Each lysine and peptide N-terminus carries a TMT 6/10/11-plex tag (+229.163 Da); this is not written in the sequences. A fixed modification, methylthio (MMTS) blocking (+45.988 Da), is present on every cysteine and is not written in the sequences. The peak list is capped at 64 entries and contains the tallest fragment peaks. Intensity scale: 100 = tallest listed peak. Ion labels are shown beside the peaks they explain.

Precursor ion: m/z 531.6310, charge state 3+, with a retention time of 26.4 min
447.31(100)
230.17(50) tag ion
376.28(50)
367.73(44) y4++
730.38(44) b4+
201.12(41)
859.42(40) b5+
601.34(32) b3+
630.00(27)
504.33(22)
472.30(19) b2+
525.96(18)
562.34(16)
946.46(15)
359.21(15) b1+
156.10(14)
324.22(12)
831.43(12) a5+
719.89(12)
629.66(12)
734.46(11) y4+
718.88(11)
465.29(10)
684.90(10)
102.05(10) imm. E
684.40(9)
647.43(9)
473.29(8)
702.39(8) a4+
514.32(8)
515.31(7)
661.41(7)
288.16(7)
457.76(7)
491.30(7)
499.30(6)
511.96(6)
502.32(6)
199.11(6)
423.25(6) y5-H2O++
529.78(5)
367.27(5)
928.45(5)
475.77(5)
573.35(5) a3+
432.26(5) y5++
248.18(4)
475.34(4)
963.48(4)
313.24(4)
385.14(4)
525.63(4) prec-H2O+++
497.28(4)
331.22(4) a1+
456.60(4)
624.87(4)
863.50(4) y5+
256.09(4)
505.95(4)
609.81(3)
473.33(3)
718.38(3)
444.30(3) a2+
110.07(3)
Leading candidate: ELEEEKAMR 80%
Observed mass: 1591.871 Da

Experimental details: The biological source of the sample is Mus musculus. Recorded for this sample: strain: C57BL/6J; material: quadriceps muscle; extract: TiO2 phosphopeptide enrichment (acetyl-lysine flow-through); sex: male; mixed groups: young, aged, aged + Corylin, pooled reference. Digestion: trypsin. Acquisition was done on Orbitrap Fusion Lumos.